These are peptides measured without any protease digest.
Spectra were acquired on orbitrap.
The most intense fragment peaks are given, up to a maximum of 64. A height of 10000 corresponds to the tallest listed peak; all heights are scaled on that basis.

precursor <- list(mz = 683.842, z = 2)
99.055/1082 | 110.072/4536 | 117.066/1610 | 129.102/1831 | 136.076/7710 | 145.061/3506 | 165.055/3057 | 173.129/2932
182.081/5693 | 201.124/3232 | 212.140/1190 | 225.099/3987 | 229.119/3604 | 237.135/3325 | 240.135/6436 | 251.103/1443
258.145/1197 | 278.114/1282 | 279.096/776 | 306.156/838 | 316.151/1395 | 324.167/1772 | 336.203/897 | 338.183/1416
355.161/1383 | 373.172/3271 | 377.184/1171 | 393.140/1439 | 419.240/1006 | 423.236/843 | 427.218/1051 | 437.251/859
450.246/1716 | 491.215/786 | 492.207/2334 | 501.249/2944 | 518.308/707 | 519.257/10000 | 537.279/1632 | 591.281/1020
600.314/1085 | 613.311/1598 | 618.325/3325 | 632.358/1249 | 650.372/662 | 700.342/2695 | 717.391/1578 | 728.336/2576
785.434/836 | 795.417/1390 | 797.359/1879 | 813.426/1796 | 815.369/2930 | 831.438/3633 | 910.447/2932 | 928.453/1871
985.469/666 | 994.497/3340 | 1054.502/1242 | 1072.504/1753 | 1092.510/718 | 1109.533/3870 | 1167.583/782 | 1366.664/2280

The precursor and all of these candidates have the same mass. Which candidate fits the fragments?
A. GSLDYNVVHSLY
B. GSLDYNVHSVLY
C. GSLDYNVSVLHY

A; GSLDYNVVHSLY. Matched b and y ion counts: 12 for A, 10 for B and 9 for C.

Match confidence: 90%
Fragment matches:
  110.072 imm(H)
  117.066 a2
  136.076 imm(Y)
  145.061 b2
  173.129 int. SL-CO
  182.081 y1
  201.124 int. SL
  225.099 int. HS
  229.119 int. LD
  237.135 int. VH
  240.135 b3-H2O
  251.103 int. DY-CO
  258.145 b3
  278.114 int. YN
  279.096 int. DY
  306.156 int. VHS-H2O
  316.151 int. SLD
  324.167 int. VHS
  336.203 int. VVH
  338.183 int. HSL
  355.161 b4-H2O
  373.172 b4
  377.184 int. YNV
  393.140 int. DYN
  423.236 int. VVHS
  437.251 int. VHSL
  450.246 int. NVVH
  492.207 int. DYNV
  501.249 y4-H2O
  519.257 y4
  600.314 y5-H2O
  618.325 y5
  717.391 y6
  813.426 y7-H2O
  831.438 y7
  985.469 b9
  994.497 y8
  1054.502 b10-H2O
  1072.504 b10
  1092.510 y9-NH3
  1109.533 y9
  1167.583 b11-H2O
  1366.664 p